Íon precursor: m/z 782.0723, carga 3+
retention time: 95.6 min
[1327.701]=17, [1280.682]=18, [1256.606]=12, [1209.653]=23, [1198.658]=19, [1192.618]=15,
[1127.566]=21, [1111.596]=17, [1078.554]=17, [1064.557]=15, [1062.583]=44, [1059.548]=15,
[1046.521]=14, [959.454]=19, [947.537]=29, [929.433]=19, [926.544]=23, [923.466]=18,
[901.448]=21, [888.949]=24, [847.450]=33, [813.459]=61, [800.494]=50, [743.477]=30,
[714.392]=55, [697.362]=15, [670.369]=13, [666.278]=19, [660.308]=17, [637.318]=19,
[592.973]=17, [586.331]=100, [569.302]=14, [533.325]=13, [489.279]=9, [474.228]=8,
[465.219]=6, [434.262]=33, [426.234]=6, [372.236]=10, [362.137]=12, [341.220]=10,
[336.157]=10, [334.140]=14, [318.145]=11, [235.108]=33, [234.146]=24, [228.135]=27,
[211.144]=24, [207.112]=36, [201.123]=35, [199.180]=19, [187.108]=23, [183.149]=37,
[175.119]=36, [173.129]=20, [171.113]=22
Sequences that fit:
1. AYTASLGETAVAFDFGPLVTVSK (highly likely, 90%)
Chemical formula: C108H166N24O34
Mass error: -2.0 ppm
Intensity explained: 29%
Bonds covered: 10 of 22
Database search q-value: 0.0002
Residues whose order the peaks leave open: A1-Y2, A4-V11, D14-F15, P17-L18, T20-V21, S22-K23
Interpreted peaks: a2 = 207.11, y2 = 234.15, b2 = 235.11, b3-H2O = 318.15, AFD internal = 334.14, b3 = 336.16, y7++ = 372.24, y4 = 434.26, y5 = 533.33, y7 = 743.48, y8 = 800.49, b11-H2O = 1046.52, y10 = 1062.58, y11-NH3 = 1192.62, y11 = 1209.65, y12 = 1280.68

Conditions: The sample originates from Mus musculus. Proteins were cut into peptides with trypsin. Spectra were acquired by HCD fragmentation; the instrument was Q Exactive HF-X.